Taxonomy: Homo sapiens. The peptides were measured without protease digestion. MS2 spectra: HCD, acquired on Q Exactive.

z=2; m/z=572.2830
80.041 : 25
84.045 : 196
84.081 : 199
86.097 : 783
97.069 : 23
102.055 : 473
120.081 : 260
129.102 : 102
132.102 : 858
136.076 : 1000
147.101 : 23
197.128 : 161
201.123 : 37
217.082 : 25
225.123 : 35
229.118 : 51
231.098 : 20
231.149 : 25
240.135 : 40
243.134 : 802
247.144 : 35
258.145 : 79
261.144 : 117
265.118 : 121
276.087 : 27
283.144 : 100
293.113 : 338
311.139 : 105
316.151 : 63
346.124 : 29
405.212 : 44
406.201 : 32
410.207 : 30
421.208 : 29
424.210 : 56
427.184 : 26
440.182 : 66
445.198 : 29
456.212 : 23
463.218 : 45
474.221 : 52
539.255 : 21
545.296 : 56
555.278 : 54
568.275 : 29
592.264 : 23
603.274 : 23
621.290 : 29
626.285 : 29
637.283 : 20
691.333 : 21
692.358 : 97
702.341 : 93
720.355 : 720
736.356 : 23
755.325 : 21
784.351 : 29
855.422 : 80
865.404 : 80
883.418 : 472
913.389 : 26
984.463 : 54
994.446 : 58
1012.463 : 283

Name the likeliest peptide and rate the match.
  KESEVFYEL, probability 99%

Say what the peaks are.
132.102: y1, 261.144: y2, 424.210: y3, 258.145: b2, 474.221: b4, 720.355: b6, 883.418: b7, 1012.463: b8, 243.134: y2-H2O, 406.201: y3-H2O, 240.135: b2-H2O, 456.212: b4-H2O, 555.278: b5-H2O, 702.341: b6-H2O, 865.404: b7-H2O, 994.446: b8-H2O, 692.358: a6, 855.422: a7, 984.463: a8, 201.123: int(EV-CO), 217.082: int(ES), 229.118: int(EV), 247.144: int(VF), 265.118: int(YE-CO), 283.144: int(FY-CO), 293.113: int(YE), 311.139: int(FY), 316.151: int(SEV), 346.124: int(ESE), 410.207: int(VFY), 440.182: int(FYE), 463.218: int(SEVF), 84.045: Imm-E-H2O, 84.081: Imm-K-NH3, 86.097: Imm-L/I, 102.055: Imm-E, 120.081: Imm-F, 136.076: Imm-Y